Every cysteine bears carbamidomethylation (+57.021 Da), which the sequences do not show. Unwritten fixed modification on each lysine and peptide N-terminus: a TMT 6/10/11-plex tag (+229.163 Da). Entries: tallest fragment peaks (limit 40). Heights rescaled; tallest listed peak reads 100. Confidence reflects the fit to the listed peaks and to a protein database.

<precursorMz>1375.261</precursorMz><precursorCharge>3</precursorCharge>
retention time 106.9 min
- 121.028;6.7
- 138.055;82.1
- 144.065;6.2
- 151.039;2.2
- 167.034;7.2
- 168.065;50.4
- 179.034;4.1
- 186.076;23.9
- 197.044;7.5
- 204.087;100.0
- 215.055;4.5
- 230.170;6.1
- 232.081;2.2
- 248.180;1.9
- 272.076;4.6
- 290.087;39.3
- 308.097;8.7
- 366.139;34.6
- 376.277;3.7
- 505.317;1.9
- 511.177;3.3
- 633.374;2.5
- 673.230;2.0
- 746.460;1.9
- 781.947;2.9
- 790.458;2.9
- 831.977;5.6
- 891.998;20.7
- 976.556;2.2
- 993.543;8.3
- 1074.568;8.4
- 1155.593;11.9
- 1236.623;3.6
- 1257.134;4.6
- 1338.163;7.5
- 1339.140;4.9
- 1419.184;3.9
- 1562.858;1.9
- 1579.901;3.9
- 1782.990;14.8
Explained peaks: y1 (376.28) | y2 (505.32) | y3 (633.37) | y4 (746.46) | y6 (976.56) | ox HexNAc fragment (138.06) | ox HexNAc fragment (144.07) | ox HexNAc-2H2O (168.07) | ox HexNAc-H2O (186.08) | ox HexNAc (204.09) | ox NeuGc-H2O (290.09) | ox NeuGc (308.10) | ox HexHexNAc (366.14) | Y0++ (790.46) | Y1++ (892.00) | Y2++ (993.54) | Y3++ (1074.57) | Y4++ (1155.59) | Y5++ (1236.62) | Y0 (1579.90) | Y1 (1782.99) | whole tag (230.17)
Potential peptides:
  FN[+2543.8526]LTEIQEK: 0.90
Modifications: an N-glycan of composition HexNAc4Hex5NeuGc3 on N2
Molecular formula: C161[13C]8H273N21[15N]2O93
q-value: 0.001
Measured neutral mass: 4122.761 Da

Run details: The sample under study is from Bos taurus. The peptides result from digestion with trypsin. Mass spectrometer used: Q Exactive.